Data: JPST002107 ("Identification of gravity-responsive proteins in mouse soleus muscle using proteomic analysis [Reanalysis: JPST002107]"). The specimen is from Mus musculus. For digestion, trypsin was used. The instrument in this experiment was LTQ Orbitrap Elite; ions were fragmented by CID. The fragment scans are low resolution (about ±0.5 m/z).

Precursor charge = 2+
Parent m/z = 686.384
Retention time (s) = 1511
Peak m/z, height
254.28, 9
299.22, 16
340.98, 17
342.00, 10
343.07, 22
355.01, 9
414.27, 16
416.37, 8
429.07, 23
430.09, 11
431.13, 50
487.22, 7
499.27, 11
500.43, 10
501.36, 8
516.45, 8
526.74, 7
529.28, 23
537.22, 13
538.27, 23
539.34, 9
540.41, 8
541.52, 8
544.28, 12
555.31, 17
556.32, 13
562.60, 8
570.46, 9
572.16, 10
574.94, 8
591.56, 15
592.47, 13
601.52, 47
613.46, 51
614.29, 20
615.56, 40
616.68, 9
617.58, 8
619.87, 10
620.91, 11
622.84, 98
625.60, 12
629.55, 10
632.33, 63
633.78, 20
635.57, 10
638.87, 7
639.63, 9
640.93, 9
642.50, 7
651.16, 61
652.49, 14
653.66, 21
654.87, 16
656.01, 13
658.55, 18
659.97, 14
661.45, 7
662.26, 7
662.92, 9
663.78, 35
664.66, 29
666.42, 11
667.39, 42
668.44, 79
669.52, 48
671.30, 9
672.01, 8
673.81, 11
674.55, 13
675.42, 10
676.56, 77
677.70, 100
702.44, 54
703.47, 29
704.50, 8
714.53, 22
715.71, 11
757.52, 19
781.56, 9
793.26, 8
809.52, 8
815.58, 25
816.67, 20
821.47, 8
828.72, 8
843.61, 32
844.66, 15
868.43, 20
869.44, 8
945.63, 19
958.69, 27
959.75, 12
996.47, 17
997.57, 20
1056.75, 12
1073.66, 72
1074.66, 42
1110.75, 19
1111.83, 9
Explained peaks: y3 at 416.37, y4 at 544.28, y5 at 615.56, y6 at 714.53, y7 at 843.61, y8 at 958.69, y9 at 1073.66, y10²⁺ at 601.52, b2 at 299.22, b3 at 414.27, b4 at 529.28, b5 at 658.55, b6 at 757.52, b7 at 828.72, b10²⁺ at 613.46, precursor-H2O²⁺ at 677.70, y5+i at 616.68, y6+i at 715.71, y7+i at 844.66, y8+i at 959.75, y9+i at 1074.66
Peptide call: [+57.0215]-LKDDEVAQLRK (prob. 0.45) / LK[+57.0215]DDEVAQLRK (prob. 0.20)
Same sequence; the site is what is uncertain.
Measured neutral mass: 1370.753 Da